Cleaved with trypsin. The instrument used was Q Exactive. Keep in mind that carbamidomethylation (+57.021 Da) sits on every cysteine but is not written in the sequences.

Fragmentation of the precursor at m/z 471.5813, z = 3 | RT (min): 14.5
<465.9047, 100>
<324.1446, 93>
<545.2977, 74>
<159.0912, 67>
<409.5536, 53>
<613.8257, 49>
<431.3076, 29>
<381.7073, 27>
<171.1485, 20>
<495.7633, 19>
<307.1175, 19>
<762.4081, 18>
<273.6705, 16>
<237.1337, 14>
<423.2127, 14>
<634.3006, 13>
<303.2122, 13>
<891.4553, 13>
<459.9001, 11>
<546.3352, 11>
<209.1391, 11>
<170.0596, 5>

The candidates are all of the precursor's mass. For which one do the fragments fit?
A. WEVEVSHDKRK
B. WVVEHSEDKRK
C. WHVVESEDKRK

(C)
A count of matched b and y ions gives 5 for A, 7 for B and 12 for C.

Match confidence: 99%
Peaks accounted for: 159.0912 -> imm. W, 209.1391 -> internal HV-CO, 237.1337 -> internal HV, 273.6705 -> y4++, 303.2122 -> y2, 324.1446 -> b2, 381.7073 -> y6++, 409.5536 -> y10+++, 423.2127 -> b3, 431.3076 -> y3, 465.9047 -> prec-NH3+++, 495.7633 -> y8++, 545.2977 -> y9++, 546.3352 -> y4, 613.8257 -> y10++, 762.4081 -> y6, 891.4553 -> y7